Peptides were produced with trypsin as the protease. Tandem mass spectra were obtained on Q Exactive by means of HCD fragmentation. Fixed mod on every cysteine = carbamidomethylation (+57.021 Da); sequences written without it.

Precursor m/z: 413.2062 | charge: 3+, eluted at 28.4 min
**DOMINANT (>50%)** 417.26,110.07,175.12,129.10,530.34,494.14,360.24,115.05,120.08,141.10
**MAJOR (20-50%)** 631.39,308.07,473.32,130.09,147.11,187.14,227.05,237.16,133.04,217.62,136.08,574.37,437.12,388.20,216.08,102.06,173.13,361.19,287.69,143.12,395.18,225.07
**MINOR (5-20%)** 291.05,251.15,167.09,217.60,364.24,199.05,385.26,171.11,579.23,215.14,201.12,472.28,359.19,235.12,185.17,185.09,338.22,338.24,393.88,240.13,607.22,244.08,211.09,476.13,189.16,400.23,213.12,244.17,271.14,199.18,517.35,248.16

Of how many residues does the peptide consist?
It has 9 residues.

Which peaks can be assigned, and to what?
102.06 is immonium E | 133.04 is a1 | 175.12 is y1 | 244.08 is b2-CH4SO | 308.07 is b2 | 400.23 is y2-NH3 | 417.26 is y2 | 437.12 is b3 | 476.13 is b4-H2O | 494.14 is b4 | 530.34 is y3 | 579.23 is a5 | 607.22 is b5 | 631.39 is y4

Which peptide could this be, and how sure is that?
- CM(+15.99)EGLTLK(+114.04)R: firm

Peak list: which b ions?
b2, b3, b4 and b5.

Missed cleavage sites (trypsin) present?
None were missed.

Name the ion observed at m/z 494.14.
What appears at m/z 494.14 is b4, namely the first 4 residues (CMEG), charge 1+.